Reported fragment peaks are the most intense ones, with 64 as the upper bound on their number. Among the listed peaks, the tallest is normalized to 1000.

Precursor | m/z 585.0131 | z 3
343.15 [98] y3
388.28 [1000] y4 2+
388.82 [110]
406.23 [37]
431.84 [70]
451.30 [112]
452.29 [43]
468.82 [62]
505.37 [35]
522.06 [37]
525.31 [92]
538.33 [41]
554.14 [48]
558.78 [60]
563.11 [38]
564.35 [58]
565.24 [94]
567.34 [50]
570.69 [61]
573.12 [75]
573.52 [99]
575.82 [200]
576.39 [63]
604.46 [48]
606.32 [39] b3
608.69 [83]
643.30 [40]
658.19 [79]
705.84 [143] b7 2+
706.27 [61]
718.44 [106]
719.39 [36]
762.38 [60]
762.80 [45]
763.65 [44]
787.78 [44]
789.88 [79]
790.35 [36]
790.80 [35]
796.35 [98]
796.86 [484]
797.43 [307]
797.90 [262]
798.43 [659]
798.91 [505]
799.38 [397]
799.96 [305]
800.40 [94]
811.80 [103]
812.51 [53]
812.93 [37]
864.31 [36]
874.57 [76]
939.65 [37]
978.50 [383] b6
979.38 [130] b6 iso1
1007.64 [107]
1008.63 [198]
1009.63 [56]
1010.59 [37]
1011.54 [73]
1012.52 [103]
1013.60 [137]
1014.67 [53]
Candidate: [+304.2071]-STLWADK[+304.2071]PAR
Posterior probability: 80%
Lower-ranked matches: other, probability 20%

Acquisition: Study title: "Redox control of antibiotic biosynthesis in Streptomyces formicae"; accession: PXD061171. Sample source (organism): Streptomyces formicae. The sample: material: whole-cell biomass; medium: SFM agar; time: 5 days growth. The peptides come from proteins digested with trypsin. Data were collected with CID fragmentation on Orbitrap Eclipse. Low-resolution MS/MS; allow 0.5 m/z on fragment masses.